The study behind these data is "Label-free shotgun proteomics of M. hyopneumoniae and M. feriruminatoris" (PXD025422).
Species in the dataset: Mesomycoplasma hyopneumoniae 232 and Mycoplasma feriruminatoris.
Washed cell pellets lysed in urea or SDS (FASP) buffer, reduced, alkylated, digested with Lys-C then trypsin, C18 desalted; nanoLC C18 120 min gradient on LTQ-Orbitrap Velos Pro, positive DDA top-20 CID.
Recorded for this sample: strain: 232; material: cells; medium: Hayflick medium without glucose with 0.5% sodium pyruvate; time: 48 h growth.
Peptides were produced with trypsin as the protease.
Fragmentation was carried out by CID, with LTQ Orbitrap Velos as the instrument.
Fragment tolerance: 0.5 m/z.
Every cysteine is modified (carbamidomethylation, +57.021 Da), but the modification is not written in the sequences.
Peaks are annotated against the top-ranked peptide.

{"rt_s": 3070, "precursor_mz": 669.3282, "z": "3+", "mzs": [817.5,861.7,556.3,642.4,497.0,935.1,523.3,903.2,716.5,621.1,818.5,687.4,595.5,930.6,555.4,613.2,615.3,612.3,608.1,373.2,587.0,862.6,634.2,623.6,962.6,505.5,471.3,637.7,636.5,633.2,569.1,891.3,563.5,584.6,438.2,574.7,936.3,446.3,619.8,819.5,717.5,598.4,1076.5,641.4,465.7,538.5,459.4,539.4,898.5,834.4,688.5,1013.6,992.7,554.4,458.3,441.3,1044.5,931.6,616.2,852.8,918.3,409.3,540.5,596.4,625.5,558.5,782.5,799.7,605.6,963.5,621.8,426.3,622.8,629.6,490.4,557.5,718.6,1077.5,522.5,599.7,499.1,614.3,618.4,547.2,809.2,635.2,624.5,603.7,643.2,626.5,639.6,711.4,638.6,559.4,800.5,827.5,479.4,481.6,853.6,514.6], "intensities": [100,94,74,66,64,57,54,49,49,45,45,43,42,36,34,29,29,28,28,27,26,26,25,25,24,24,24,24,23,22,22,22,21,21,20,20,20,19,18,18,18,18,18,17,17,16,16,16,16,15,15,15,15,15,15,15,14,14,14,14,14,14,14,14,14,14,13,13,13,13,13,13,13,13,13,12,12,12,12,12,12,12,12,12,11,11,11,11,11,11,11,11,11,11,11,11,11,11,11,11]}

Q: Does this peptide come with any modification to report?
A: Yes, this peptide has oxidation on M2.

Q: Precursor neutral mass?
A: By the relation M = (m/z − 1.00728) × 3, M is 2004.963 Da.

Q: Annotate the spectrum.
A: 373.2 is y3 +PEK | 716.5 is y6 +TNK | 817.5 is y7 +T | 930.6 is y8 +L | 558.5 is y10(2+) +AN | 861.7 is y16(2+) | 935.1 is y17(2+) +M(+15.99) | 687.4 is b6 | 834.4 is b7 +F | 962.6 is b9 +GA | 1076.5 is b10 +N | 595.5 is b11(2+) +L | 598.4 is y5-17 | 441.3 is b4-18 | 688.5 is b6 M+1 | 717.5 is y6 M+1 | 818.5 is y7 M+1 | 931.6 is y8 M+1 | 963.5 is b9 M+1 | 1077.5 is b10 M+1

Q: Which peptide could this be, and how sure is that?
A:
#1 HM(+15.99)SSLDFGANLTTNKPEK (prob. 0.99)

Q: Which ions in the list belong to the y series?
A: y3, y6, y7, y8, y10, y16 and y17.

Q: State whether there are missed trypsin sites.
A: Count: 0.

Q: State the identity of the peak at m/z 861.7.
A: That's y16(2+) at m/z 861.7, in other words the last 16 residues (SSLDFGANLTTNKPEK), charge 2+.